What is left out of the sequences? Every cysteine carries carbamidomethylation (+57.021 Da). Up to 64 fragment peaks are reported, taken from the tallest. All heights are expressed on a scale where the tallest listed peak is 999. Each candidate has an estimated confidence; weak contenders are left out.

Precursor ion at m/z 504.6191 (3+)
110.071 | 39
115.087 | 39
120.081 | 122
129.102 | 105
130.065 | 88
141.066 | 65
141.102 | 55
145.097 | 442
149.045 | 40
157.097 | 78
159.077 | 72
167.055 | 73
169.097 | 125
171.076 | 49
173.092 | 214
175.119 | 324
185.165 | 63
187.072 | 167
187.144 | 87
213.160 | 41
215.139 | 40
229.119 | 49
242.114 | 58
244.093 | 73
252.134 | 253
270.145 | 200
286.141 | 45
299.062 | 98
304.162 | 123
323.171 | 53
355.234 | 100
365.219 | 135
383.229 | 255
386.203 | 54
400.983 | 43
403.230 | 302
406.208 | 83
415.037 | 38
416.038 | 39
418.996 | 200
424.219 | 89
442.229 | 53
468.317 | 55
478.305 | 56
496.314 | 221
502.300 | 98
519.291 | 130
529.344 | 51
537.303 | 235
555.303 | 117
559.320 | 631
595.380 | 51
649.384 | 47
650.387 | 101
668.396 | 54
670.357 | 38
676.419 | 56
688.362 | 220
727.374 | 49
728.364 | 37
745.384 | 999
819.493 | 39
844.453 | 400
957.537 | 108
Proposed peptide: TAPATIIVGEGVVER
P(correct): 0.99
Next best: nothing close
PTMs: none; Theoretical neutral mass: 1510.8355 Da; Explained intensity: 78%; Protein: O-succinylbenzoate--CoA ligase (OSB-CoA synthetase) (O-succinylbenzoyl-CoA synthetase) (FRAAL1950, Q0RPD3); Organism: Frankia alni; Neutral mass: 1510.835 Da
Fragment matches: 175.119 is y1; 304.162 is y2; 403.230 is y3; 502.300 is y4; 559.320 is y5; 688.362 is y6; 745.384 is y7; 844.453 is y8; 957.537 is y9; 173.092 is b2; 270.145 is b3; 442.229 is b5; 668.396 is b7; 386.203 is y3-NH3; 670.357 is y6-H2O; 727.374 is y7-H2O; 728.364 is y7-NH3; 252.134 is b3-H2O; 323.171 is b4-H2O; 424.219 is b5-H2O; 537.303 is b6-H2O; 650.387 is b7-H2O; 145.097 is a2; 129.102 is int(VG-CO); 141.102 is int(AP-CO); 157.097 is int(VG); 159.077 is int(GE-CO); 169.097 is int(AP); 185.165 is int(IV-CO); 187.072 is int(GE); 187.144 is int(TI-CO); 213.160 is int(IV); 215.139 is int(TI); 229.119 is int(VE); 244.093 is int(GEG); 286.141 is int(VGE); 383.229 is int(PATI); 496.314 is int(PATII); 595.380 is int(PATIIV)

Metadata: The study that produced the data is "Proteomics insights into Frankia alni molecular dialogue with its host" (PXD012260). Origin (species): Frankia alni ACN14a. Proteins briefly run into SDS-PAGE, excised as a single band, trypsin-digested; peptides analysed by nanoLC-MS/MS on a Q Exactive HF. Experimental condition: strain: ACN14a. The sample was digested using trypsin.